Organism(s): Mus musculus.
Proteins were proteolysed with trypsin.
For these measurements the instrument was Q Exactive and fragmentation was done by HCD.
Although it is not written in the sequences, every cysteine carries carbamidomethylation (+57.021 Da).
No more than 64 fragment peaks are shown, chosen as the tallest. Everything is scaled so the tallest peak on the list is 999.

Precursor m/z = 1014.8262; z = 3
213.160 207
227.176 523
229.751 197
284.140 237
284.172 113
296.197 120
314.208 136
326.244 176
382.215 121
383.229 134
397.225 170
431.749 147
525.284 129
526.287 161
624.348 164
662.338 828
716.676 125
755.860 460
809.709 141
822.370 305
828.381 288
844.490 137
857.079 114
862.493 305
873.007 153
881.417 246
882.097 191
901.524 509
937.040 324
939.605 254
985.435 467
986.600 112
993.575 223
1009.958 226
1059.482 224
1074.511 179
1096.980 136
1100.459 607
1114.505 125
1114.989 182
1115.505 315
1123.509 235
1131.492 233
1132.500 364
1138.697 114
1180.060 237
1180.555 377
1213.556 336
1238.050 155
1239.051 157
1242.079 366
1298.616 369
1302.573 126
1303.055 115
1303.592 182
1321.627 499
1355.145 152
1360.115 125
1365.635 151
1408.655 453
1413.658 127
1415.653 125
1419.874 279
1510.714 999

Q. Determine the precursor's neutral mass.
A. 3041.457 Da, the result of (m/z minus 1.00728) times 3.

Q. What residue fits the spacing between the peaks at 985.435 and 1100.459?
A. That is a gap of 115.024, so it matches aspartate (D) (residue mass 115.027).

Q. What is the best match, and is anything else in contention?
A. ILSSPWLQVCNSFPSLIDYCPGSHHK
Assignment confidence: near certain

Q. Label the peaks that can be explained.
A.
- 1510.71: y13+
- 662.34: y6+
- 1100.46: y9+
- 227.18: b2+
- 1321.63: y22++
- 985.44: y8+
- 755.86: y13++
- 1408.66: y24++
- 1180.56: y20++ isotope
- 1213.56: y10+
- 822.37: y7+
- 284.14: internal PW
- 1180.06: y20++
- 1123.51: y19++
- 1009.96: y17++
- 1059.48: y18++
- 1114.99: y19-NH3++
- 397.23: internal PWL
- 624.35: internal PWLQV
- 526.29: internal PSLID
- 314.21: b3+
- 383.23: b4-H2O+
- 525.28: internal PWLQ
- 1413.66: y12+
- 1114.51: y19-H2O++
- 296.20: b3-H2O+
- 284.17: y2+

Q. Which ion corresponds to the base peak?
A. m/z 1510.714 = y13+; the last 13 residues (PSLIDYCPGSHHK), charge 1+.

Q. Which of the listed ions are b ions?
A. b2 and b3.

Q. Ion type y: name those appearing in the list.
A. y2, y6, y7, y8, y9, y10, y12, y13, y17, y18, y19, y20, y22 and y24.